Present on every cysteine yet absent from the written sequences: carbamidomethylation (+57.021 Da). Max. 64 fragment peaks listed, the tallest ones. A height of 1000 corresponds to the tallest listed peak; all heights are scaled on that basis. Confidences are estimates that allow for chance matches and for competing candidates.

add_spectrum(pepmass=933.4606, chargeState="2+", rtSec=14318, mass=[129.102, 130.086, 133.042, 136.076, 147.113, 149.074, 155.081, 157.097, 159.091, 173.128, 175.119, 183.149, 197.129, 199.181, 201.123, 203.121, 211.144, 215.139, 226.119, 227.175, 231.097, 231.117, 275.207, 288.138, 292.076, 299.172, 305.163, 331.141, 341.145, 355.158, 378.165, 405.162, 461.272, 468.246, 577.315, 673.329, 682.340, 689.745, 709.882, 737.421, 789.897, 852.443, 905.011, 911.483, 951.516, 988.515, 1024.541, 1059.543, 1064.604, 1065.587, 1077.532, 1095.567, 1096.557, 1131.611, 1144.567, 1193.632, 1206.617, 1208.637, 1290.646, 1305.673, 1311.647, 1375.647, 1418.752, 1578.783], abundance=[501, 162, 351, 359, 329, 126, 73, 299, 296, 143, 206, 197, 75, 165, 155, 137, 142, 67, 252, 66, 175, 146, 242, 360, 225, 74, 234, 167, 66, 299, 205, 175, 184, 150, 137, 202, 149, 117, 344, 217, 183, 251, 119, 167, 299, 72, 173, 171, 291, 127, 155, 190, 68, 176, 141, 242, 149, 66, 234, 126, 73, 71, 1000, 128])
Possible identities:
- [Carbamyl]-LMCPQEIVDYIADKK | 0.99
Modifications: carbamylation on the N-terminus
Backbone bonds with an ion: 11 of 14
Source protein: Acyl carrier protein, mitochondrial (NDUFAB1, O14561)
What each peak is: 1418.752 is y12, 129.102 is a1, 288.138 is b2, 136.076 is imm(Y), 133.042 is imm(C(cam)), 709.882 is y12^2, 147.113 is y1, 157.097 is b1, 951.516 is y8, 1064.604 is y9, 226.119 is int PQ, 852.443 is y7, 1193.632 is y10, 275.207 is y2, 292.076 is int MC, 737.421 is y6, 378.165 is int VDY, 461.272 is y4, 789.897 is y13^2, 130.086 is y1-NH3, 468.246 is int PQEI, 682.340 is int PQEIVD, 1578.783 is y13

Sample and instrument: The sample originates from Homo sapiens. Conditions of this sample: material: high-grade serous ovarian tumour tissue; clinical group: high-grade serous ovarian cancer. The sample was digested using trypsin. MS2 fragmentation method: HCD.